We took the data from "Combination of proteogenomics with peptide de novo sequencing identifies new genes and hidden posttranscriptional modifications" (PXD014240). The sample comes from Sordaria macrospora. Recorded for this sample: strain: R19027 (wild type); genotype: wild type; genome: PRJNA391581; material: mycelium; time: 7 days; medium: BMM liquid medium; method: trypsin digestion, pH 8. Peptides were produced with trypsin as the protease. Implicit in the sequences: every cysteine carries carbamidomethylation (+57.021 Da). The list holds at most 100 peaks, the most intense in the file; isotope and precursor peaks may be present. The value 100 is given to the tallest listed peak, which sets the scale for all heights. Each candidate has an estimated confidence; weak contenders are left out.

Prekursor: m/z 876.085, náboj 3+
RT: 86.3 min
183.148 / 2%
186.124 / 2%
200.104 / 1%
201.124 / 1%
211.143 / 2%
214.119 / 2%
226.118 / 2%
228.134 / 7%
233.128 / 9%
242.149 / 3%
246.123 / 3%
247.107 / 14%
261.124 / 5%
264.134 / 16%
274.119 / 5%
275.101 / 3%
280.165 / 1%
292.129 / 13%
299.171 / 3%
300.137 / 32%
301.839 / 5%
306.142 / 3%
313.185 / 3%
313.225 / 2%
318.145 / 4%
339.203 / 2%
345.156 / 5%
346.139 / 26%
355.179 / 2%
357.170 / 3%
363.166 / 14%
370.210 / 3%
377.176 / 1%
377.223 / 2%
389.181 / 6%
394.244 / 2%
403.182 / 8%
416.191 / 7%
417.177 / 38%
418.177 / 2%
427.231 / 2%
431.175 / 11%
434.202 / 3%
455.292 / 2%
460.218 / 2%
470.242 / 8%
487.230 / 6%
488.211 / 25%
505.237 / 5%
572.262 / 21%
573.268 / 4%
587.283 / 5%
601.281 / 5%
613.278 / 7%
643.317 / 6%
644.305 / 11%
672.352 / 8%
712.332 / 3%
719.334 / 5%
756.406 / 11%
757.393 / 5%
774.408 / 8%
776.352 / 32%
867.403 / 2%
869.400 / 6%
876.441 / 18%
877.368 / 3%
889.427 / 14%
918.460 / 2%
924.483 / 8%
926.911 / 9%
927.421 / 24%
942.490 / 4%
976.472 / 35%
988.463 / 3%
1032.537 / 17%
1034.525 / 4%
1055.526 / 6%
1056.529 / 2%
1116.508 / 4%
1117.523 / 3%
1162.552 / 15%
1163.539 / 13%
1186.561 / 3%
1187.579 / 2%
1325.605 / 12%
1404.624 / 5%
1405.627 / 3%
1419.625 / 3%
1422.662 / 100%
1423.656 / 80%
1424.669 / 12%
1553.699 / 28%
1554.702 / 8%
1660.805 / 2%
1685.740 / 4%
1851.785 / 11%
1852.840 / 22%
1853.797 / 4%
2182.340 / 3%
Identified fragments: [(572.262, "y4+"), (719.334, "y5+"), (776.352, "y6+"), (889.427, "y7+"), (976.472, "y8+"), (1162.552, "y9+"), (1325.605, "y10+"), (1422.662, "y11+"), (1553.699, "y12+"), (1852.840, "y15+"), (926.911, "y15++"), (292.129, "b2+"), (363.166, "b3+"), (434.202, "b4+"), (505.237, "b5+"), (774.408, "b8+"), (942.490, "b10+"), (1404.624, "y11-H2O+"), (869.400, "y14-H2O++"), (274.119, "b2-H2O+"), (275.101, "b2-NH3+"), (345.156, "b3-H2O+"), (346.139, "b3-NH3+"), (416.191, "b4-H2O+"), (417.177, "b4-NH3+"), (487.230, "b5-H2O+"), (488.211, "b5-NH3+"), (587.283, "b6-NH3+"), (643.317, "b7-H2O+"), (644.305, "b7-NH3+"), (756.406, "b8-H2O+"), (757.393, "b8-NH3+"), (924.483, "b10-H2O+"), (1055.526, "b11-H2O+"), (1186.561, "b12-H2O+"), (264.134, "a2+"), (183.148, "int(LP-CO)"), (201.124, "int(SL)"), (211.143, "int(LP)"), (214.119, "int(AAA)"), (228.134, "int(AVG)"), (233.128, "int(PY-CO)"), (242.149, "int(AAV)"), (261.124, "int(PY)"), (299.171, "int(AAVG)"), (300.137, "int(PAM)"), (306.142, "int(YAA)"), (313.185, "int(AAAV)"), (339.203, "int(GLPA)"), (431.175, "int(PAMM)"), (418.177, "b4-NH3+ isotope"), (573.268, "y4+ isotope"), (1056.529, "b11-H2O+ isotope"), (1405.627, "y11-H2O+ isotope"), (1423.656, "y11+ isotope"), (1424.669, "y11+ 2nd isotope"), (1554.702, "y12+ isotope")]
Top candidate: QYAAAVGLPAMMPYWSLGFHQCK
Estimated confidence: secure
Also possible: none close
PTMs: only the fixed ones
Chemical formula: C121H176N30O30S3
Intensity explained: 77%
Cleavages seen: 15 of 22
Protein: alpha-glucosidase (SMACR_08660, A0A8S8ZKC9)